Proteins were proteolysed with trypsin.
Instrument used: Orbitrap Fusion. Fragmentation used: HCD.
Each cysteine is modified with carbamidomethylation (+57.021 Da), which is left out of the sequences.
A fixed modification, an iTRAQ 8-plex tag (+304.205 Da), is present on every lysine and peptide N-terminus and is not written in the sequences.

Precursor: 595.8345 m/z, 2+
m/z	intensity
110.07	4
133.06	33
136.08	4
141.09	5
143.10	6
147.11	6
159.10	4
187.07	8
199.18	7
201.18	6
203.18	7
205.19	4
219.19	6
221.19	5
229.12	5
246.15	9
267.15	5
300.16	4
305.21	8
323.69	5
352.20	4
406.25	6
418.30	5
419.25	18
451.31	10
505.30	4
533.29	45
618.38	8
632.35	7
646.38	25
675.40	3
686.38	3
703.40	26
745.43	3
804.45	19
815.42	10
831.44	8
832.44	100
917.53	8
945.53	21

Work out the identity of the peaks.
y1+ +N (133.06), y2+ +I (246.15), b1+ +N (419.25), b2+ +N (533.29), b3+ +L (646.38), b4+ +G (703.40), b5+ +E (832.44), b6+ +L (945.53), y2-NH3+ (229.12), b4-NH3+ (686.38), b5-NH3+ (815.42), a2+ (505.30), a3+ (618.38), a5+ (804.45), a6+ (917.53), internal GE (187.07), internal LGE (300.16)

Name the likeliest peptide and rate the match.
NNLGELIN (confidence 0.99)

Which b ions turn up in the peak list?
b1, b2, b3, b4, b5 and b6.

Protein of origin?
Triosephosphate isomerase (TPI1, Q29371), residues 20 to 27; the same sequence is also encoded elsewhere (other genes: 8).

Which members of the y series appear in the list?
y1 and y2.

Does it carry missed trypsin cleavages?
Zero.